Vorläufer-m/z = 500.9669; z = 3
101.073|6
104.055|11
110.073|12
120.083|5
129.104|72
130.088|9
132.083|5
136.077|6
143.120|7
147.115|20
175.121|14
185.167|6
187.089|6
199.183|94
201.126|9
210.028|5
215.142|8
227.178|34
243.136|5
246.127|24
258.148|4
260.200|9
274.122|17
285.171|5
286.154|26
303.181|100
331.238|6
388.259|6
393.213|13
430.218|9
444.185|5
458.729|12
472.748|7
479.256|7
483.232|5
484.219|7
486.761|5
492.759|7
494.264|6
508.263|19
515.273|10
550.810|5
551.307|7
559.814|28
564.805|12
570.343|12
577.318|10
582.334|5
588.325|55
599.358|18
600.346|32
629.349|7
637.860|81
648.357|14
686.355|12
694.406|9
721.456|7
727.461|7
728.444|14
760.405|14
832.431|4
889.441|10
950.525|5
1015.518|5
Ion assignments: 110.073 immonium H, 129.104 y1-H2O, 130.088 y1-NH3, 147.115 y1, 199.183 a2, 227.178 b2, 260.200 y2, 331.238 y3, 550.810 y10-H2O^2, 551.307 y10-H2O^2 13C, 559.814 y10^2, 577.318 b11-NH3^2, 588.325 y11^2, 629.349 y12-NH3^2, 637.860 y12^2, 694.406 y13^2, 721.456 y6, 950.525 y8
Peptide matches:
1. IIVGPANDRPHAIK 0.99
Monoisotopic mass: 1499.8572 Da | Intensity explained: 46% | Species: Leuconostoc gasicomitatum | Stretches of unproven order: P5-A6, N7-D8, R9-H11

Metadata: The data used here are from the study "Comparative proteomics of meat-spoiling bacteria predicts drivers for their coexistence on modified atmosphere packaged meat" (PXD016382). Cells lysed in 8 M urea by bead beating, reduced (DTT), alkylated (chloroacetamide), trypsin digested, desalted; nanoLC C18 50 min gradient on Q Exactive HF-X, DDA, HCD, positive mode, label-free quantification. Protein digestion was performed with trypsin. Acquisition: HCD on Q Exactive HF-X.